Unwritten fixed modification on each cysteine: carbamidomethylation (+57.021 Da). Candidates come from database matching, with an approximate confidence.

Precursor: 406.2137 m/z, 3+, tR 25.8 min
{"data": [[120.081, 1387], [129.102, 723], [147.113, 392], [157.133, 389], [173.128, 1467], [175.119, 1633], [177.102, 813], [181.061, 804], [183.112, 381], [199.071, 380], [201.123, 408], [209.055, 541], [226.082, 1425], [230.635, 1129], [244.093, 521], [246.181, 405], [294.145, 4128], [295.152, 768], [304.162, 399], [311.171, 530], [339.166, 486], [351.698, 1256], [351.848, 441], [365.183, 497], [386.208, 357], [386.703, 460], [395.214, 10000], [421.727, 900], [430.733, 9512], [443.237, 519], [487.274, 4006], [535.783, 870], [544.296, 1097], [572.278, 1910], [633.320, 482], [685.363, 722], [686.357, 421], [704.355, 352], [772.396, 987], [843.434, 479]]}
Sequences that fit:
#1 ENLASLERER, very high
Modified residues: none; Elemental formula: C49H85N17O19; Calculated monoisotopic mass: 1215.6208 Da; Precursor mass error: -1.2 ppm; Share of listed intensity explained: 75%
Marked peaks: 173.128 -> SL-CO internal, 175.119 -> y1, 183.112 -> SL-H2O internal, 201.123 -> SL internal, 226.082 -> b2-H2O, 230.635 -> y3^2, 244.093 -> b2, 304.162 -> y2, 339.166 -> b3-H2O, 351.698 -> y5^2, 386.208 -> y6-H2O^2, 386.703 -> y6-NH3^2, 395.214 -> y6^2, 421.727 -> y7-H2O^2, 430.733 -> y7^2, 443.237 -> y3-NH3, 487.274 -> y8^2, 535.783 -> y9-NH3^2, 544.296 -> y9^2, 572.278 -> y4-NH3, 685.363 -> y5-NH3, 772.396 -> y6-NH3, 843.434 -> y7-NH3

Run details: Conditions of this sample: run type: standard. Tandem mass spectra were obtained by HCD. Source: synthetic peptides.